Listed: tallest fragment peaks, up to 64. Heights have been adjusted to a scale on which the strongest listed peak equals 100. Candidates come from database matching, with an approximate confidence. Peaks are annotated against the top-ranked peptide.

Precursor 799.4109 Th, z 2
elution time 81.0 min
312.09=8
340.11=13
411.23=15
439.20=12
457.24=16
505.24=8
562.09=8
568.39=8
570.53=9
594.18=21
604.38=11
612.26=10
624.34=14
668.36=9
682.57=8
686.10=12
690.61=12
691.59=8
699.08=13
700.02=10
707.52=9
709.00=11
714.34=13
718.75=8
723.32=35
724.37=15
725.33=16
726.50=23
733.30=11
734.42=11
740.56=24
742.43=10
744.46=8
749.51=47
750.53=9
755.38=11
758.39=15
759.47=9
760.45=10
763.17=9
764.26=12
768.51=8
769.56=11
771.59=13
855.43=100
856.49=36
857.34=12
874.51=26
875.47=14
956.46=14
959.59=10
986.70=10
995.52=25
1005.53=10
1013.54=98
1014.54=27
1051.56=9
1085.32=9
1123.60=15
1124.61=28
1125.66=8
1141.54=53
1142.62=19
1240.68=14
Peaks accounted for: y6 = 758.39, y7 +P = 855.43, y8 +T = 956.46, y9 +G = 1013.54, y10 +Q = 1141.54, y11 +V = 1240.68, y9-H2O = 995.52, b3-H2O = 340.11, b5-NH3 = 568.39, b6-H2O = 624.34, b7-H2O = 725.33, b4-H2O or y3-H2O = 439.20, y3 or b4 = 457.24, y10-H2O or b11-H2O = 1123.60, b11-NH3 or y10-NH3 = 1124.61, y6 13C = 759.47, y7 13C = 856.49, y9 13C = 1014.54, y10 13C = 1142.62
ID: EN[+0.9840]LVQGTPTSLFYK
How sure: weak
Other possibilities: ENLVQGTPTSLFYK with an M+1 precursor (weak); ENLVQ[+0.9840]GTPTSLFYK (very weak)
Source protein: Thioredoxin (trxA, Q600Q8) | Organism: Mesomycoplasma hyopneumoniae | Measured neutral mass: 1596.807 Da

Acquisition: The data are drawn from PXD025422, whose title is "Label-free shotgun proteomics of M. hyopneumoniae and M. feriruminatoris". Species listed for the study: Mesomycoplasma hyopneumoniae 232 and Mycoplasma feriruminatoris. Protein digestion was performed with trypsin. The spectra come from LTQ Orbitrap Velos, and fragmentation was by CID. The fragment scans are low resolution (about ±0.5 m/z).